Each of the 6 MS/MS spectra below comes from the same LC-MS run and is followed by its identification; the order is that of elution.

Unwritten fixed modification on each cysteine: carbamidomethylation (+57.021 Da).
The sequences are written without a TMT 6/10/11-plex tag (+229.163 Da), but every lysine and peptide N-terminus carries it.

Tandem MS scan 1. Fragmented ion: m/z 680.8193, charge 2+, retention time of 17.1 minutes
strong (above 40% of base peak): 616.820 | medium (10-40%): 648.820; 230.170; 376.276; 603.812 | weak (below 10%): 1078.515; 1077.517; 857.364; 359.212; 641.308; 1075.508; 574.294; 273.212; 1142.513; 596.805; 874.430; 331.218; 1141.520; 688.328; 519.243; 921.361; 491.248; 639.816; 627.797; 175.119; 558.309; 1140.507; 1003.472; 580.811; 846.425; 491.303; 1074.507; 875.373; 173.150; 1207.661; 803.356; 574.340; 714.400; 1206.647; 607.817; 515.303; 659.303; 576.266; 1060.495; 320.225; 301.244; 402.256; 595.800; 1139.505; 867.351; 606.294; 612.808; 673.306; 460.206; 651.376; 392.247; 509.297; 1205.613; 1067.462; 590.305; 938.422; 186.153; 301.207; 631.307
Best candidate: ECGM[+15.9949]M[+15.9949]DK
Match confidence: fairly high
Also possible: -
Peak assignments: {"376.28": "y1 +K", "491.30": "y2 +D", "359.21": "b1 +E", "519.24": "b2 +C", "576.27": "b3 +G", "574.34": "y3-CH4SO", "938.42": "y6-CH4SO", "659.30": "b4-CH4SO", "921.36": "b6-CH4SO", "331.22": "a1", "491.25": "a2", "648.82": "precursor-CH4SO 2+", "230.17": "whole tag"}

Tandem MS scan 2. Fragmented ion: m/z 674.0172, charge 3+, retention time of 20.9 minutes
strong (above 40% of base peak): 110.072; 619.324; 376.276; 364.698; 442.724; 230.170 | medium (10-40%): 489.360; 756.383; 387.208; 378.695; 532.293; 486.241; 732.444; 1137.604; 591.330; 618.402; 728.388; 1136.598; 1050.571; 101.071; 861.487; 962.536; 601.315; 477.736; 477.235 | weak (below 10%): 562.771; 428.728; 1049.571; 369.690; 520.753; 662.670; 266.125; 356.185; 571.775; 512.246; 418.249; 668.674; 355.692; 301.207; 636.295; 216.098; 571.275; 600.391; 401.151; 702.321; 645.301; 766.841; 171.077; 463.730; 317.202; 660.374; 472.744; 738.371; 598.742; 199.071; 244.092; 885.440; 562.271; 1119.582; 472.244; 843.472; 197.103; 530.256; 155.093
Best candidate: STNSHQSSTENELK
Match confidence: high
Also possible: -
Peak assignments: {"376.28": "y1 +K", "489.36": "y2 +L", "618.40": "y3 +E", "732.44": "y4 +N", "861.49": "y5 +E", "962.54": "y6 +T", "1049.57": "y7 +S", "1136.60": "y8 +S", "317.20": "b1 +S", "418.25": "b2 +T", "532.29": "b3 +N", "619.32": "b4 +S", "756.38": "b5 +H", "378.70": "b5 2+", "442.72": "b6 2+ +Q", "486.24": "b7 2+ +S", "600.39": "y3-H2O", "843.47": "y5-H2O", "1119.58": "y8-NH3", "601.32": "b4-H2O", "738.37": "b5-H2O", "369.69": "b5-H2O 2+", "477.24": "b7-H2O 2+", "520.75": "b8-H2O 2+", "571.28": "b9-H2O 2+", "636.30": "b10-NH3 2+", "591.33": "a4", "728.39": "a5", "216.10": "int TN", "244.09": "int EN", "266.13": "int HQ", "101.07": "immonium Q", "110.07": "immonium H", "230.17": "whole tag", "477.74": "b7-H2O 2+ iso1", "571.78": "b9-H2O 2+ iso1", "1137.60": "y8 iso1"}

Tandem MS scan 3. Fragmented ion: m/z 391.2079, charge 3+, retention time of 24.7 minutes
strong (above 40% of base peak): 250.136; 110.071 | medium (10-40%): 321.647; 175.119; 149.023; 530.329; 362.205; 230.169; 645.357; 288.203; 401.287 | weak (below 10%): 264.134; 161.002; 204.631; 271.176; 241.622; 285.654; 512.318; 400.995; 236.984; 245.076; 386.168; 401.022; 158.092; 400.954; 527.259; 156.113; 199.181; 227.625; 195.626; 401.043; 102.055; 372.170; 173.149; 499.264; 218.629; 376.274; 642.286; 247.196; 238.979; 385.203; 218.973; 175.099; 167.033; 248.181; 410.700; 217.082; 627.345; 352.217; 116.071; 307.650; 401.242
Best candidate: CHDELLR
Match confidence: high
Also possible: -
Peak assignments: {"175.12": "y1 +R", "288.20": "y2 +L", "401.29": "y3 +L", "530.33": "y4 +E", "645.36": "y5 +D", "527.26": "b2 +CH", "264.13": "b2 2+", "642.29": "b3 +D", "321.65": "b3 2+", "386.17": "b4 2+ +E", "158.09": "y1-NH3", "271.18": "y2-NH3", "512.32": "y4-H2O", "627.35": "y5-H2O", "362.21": "a1", "499.26": "a2", "385.20": "precursor-H2O 3+", "217.08": "int DE-CO", "245.08": "int DE", "102.06": "immonium E", "110.07": "immonium H", "230.17": "whole tag"}

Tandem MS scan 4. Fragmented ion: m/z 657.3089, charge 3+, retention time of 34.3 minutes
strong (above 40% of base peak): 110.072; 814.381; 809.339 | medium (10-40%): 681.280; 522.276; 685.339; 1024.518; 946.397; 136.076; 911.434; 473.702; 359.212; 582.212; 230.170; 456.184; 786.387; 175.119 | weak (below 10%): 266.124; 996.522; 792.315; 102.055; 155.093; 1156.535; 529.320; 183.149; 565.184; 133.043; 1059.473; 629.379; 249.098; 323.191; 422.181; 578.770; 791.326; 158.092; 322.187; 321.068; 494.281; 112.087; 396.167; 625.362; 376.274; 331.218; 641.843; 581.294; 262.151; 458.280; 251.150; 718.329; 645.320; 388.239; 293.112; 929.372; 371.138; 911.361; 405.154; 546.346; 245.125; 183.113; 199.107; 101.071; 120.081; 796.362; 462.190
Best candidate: EYYEPLHQVCCSR
Match confidence: high
Also possible: -
Peak assignments: {"175.12": "y1 +R", "262.15": "y2 +S", "422.18": "y3 +C", "582.21": "y4 +C", "681.28": "y5 +V", "809.34": "y6 +Q", "946.40": "y7 +H", "473.70": "y7 2+", "1059.47": "y8 +L", "1156.54": "y9 +P", "578.77": "y9 2+", "359.21": "b1 +E", "522.28": "b2 +Y", "685.34": "b3 +Y", "814.38": "b4 +E", "911.43": "b5 +P", "1024.52": "b6 +L", "581.29": "b7 2+ +H", "645.32": "b8 2+ +Q", "158.09": "y1-NH3", "245.13": "y2-NH3", "405.15": "y3-NH3", "565.18": "y4-NH3", "791.33": "y6-H2O", "792.32": "y6-NH3", "396.17": "y6-H2O 2+", "929.37": "y7-NH3", "331.22": "a1", "494.28": "a2", "786.39": "a4", "996.52": "a6", "251.15": "int LH", "266.12": "int HQ", "293.11": "int YE", "321.07": "int CC", "101.07": "immonium Q", "102.06": "immonium E", "110.07": "immonium H", "112.09": "immonium R-NH3", "133.04": "immonium C(cam)", "136.08": "immonium Y", "230.17": "whole tag"}

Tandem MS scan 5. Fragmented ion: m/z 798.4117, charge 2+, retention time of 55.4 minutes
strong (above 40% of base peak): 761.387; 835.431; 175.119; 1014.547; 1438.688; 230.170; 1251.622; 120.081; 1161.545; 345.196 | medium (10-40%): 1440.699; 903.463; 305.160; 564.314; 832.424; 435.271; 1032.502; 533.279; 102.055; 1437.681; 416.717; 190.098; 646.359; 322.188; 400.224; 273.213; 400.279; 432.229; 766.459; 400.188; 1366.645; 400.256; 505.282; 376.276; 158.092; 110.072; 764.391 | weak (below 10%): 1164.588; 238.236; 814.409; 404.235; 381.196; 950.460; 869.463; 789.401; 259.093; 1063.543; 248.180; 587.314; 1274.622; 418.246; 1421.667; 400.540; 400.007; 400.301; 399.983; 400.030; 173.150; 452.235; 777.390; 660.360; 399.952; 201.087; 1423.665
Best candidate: DSTLDAAEEIFR
Match confidence: high
Also possible: -
Peak assignments: {"175.12": "y1 +R", "322.19": "y2 +F", "435.27": "y3 +I", "564.31": "y4 +E", "764.39": "y6 +AE", "835.43": "y7 +A", "950.46": "y8 +D", "1063.54": "y9 +L", "1164.59": "y10 +T", "1251.62": "y11 +S", "345.20": "b1 +D", "432.23": "b2 +S", "533.28": "b3 +T", "646.36": "b4 +L", "761.39": "b5 +D", "832.42": "b6 +A", "903.46": "b7 +A", "1032.50": "b8 +E", "1161.55": "b9 +E", "1274.62": "b10 +I", "158.09": "y1-NH3", "305.16": "y2-NH3", "418.25": "y3-NH3", "814.41": "b6-H2O", "404.24": "a2", "505.28": "a3", "789.40": "precursor-H2O 2+", "201.09": "int AE", "259.09": "int EE", "102.06": "immonium E", "120.08": "immonium F", "230.17": "whole tag"}

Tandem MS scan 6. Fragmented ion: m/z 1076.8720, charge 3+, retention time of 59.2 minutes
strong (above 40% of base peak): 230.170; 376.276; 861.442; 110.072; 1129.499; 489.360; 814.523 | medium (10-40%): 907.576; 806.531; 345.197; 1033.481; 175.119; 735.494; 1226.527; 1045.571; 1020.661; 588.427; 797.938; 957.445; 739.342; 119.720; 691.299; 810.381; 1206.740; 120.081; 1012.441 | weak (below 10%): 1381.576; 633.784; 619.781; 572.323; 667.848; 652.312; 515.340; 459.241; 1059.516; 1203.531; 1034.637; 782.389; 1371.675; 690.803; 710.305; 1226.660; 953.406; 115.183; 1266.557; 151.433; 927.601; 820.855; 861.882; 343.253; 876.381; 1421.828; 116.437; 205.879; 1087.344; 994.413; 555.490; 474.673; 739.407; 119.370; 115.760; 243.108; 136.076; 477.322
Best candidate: DGSYSAFGDHNGQGQGNTWLTAFVLK
Match confidence: high
Also possible: -
Peak assignments: {"376.28": "y1 +K", "489.36": "y2 +L", "588.43": "y3 +V", "735.49": "y4 +F", "806.53": "y5 +A", "907.58": "y6 +T", "1020.66": "y7 +L", "1206.74": "y8 +W", "1421.83": "y10 +NT", "345.20": "b1 +D", "652.31": "b4 +GSY", "739.34": "b5 +S", "810.38": "b6 +A", "957.45": "b7 +F", "1129.50": "b9 +GD", "1266.56": "b10 +H", "633.78": "b10 2+", "690.80": "b11 2+ +N", "710.31": "b12-H2O 2+", "1203.53": "b21-NH3 2+", "782.39": "a6", "243.11": "int GQG", "110.07": "immonium H", "120.08": "immonium F", "136.08": "immonium Y", "230.17": "whole tag", "691.30": "b11 2+ iso1"}

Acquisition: Sampled organism(s): Rattus norvegicus. Digestion was done with trypsin. The instrument in this experiment was Q Exactive; ions were fragmented by HCD.